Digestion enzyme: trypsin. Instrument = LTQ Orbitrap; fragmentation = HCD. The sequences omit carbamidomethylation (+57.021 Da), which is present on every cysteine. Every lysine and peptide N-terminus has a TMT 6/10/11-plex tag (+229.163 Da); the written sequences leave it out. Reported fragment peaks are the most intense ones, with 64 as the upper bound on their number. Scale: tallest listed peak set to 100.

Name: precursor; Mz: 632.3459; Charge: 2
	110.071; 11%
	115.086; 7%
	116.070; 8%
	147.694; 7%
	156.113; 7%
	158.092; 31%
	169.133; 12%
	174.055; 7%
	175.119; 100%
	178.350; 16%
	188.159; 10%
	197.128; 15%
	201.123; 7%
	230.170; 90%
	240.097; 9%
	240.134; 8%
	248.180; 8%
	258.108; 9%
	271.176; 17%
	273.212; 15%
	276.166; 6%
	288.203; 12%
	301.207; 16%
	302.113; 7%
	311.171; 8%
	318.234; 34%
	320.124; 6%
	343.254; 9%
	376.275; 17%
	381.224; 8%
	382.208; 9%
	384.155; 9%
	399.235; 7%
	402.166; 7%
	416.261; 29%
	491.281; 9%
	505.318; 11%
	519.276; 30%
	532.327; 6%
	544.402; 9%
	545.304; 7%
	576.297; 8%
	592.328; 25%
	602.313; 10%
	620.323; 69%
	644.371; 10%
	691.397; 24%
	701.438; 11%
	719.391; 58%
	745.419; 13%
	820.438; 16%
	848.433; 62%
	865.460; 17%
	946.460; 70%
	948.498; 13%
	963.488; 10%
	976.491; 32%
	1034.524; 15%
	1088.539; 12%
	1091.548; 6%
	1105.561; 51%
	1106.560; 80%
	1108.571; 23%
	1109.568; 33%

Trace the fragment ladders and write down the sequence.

With m/z 632.3459 and charge 2+, the precursor has a neutral mass of 1262.677 Da.

Reading the y ions from the C-terminus, with water plus a proton (19.018) as the start:
y1 175.119: +156.101 = R
y2 288.203: +113.084 = L/I
y3 416.261: +128.058 = Q
y4 545.304: +129.043 = E
y5 644.371: +99.067 = V
y6 745.419: +101.048 = T
y(n) 963.488: +218.069 = a mass that would fit A + M(+15.99), or M + S
Step from the last y ion to MH+: 300.20 = A with the terminal +229.16

From the N-terminus, the b series, with one proton (1.007) as its origin:
b1 301.207: +300.200 = A with the terminal +229.16
b(n) 519.276: +218.069 = a mass that would fit A + M(+15.99), or M + S
b(n) 620.323: +101.047 = T
b(n) 719.391: +99.068 = V
b(n) 848.433: +129.042 = E
b(n) 976.491: +128.058 = Q
From the last b ion up to MH+ less water: 269.18 = a mass that would fit L/I + R

These steps get as far as A<218.069>TVEQLR, leaving the gaps open. L = Leu or Ile.

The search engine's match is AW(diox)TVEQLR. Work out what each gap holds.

218.069 = W(diox) (calculated 218.069)
Its calculated mass is 1262.682 Da, and the precursor gives 1262.677.

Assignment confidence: 0.90
Peak labels:
175.12	y_1
230.17	whole tag
946.46	y_7-NH3
620.32	b_3
848.43	b_5
719.39	b_4
976.49	b_6
158.09	y_1-NH3
519.28	b_2
416.26	y_3
592.33	a_3
691.40	a_4
271.18	y_2-NH3
820.44	a_5
301.21	b_1
273.21	a_1
745.42	y_6
948.50	a_6
288.20	y_2
602.31	b_3-H2O
963.49	y_7
644.37	y_5
240.10	internal EQ-H2O
491.28	a_2
258.11	internal EQ
545.30	y_4
201.12	internal TV
399.24	y_3-NH3
302.11	internal W(diox)T-H2O
320.12	internal W(diox)T